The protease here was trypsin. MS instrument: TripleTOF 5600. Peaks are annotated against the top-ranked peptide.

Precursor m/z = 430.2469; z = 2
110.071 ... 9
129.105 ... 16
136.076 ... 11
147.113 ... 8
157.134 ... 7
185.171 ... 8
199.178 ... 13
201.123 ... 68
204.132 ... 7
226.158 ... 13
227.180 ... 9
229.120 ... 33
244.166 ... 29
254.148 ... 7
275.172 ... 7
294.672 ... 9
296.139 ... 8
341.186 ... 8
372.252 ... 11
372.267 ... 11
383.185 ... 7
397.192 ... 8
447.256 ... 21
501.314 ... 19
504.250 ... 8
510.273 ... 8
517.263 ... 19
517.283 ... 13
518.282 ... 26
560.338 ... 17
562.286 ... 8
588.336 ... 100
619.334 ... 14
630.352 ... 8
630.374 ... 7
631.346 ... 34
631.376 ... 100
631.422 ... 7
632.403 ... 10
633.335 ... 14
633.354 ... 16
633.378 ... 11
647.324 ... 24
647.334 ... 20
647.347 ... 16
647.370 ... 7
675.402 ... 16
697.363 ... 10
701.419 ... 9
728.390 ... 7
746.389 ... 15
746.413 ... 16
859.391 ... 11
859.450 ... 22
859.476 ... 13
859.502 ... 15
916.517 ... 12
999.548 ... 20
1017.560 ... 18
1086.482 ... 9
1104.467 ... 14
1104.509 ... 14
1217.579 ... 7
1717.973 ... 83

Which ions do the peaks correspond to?
y7 (631.38) | a2 (201.12) | b2 (229.12) | y5 (447.26) | y6 (560.34) | y1 (147.11) | y3 (275.17)

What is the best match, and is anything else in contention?
DIAIATGAK, 98%